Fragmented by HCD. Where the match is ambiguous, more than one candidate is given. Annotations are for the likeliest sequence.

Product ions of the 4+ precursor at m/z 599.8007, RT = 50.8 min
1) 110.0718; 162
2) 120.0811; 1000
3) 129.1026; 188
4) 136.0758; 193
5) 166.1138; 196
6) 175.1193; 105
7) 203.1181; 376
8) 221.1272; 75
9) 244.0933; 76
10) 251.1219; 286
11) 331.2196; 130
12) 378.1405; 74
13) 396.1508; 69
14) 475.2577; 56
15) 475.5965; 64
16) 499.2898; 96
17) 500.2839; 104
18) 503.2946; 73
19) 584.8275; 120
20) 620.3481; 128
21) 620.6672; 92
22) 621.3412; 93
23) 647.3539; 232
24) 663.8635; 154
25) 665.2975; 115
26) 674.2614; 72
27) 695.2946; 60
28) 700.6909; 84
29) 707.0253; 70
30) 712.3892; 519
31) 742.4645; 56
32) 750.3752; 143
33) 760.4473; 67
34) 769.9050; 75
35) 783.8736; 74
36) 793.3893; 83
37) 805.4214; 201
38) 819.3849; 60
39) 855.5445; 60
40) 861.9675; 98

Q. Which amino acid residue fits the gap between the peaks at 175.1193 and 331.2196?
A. The peaks are 156.1003 apart, matching arginine (R) with residue mass 156.1011.

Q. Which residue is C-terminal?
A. R, arginine.

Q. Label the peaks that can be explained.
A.
175.1193 → y1 +R
331.2196 → y2 +R
166.1138 → y2²⁺
503.2946 → y8²⁺
584.8275 → y9²⁺ +Y
620.3481 → y10²⁺ +A
663.8635 → y11²⁺ +S
712.3892 → y12²⁺ +P
475.2577 → y12³⁺
769.9050 → y13²⁺ +D
805.4214 → y14²⁺ +A
861.9675 → y15²⁺ +I
620.6672 → y16³⁺ +H
750.3752 → y19³⁺ +MEE
674.2614 → b5
251.1219 → a2
378.1405 → internal EEH-H2O
396.1508 → internal EEH
110.0718 → H immonium
120.0811 → F immonium
136.0758 → Y immonium
475.5965 → y12³⁺ isotope

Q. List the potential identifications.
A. FMEEHIADPSAYGIYILDRR - confident

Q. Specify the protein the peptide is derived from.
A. Glycogen [starch] synthase, muscle (GYS1, P13807), residues 537 to 556.

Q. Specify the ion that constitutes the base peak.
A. Ion F immonium is the peak at m/z 120.0811: the immonium ion of phenylalanine.

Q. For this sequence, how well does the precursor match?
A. We calculate m/z 599.7980, so the error is +4.4 ppm.

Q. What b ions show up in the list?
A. b5.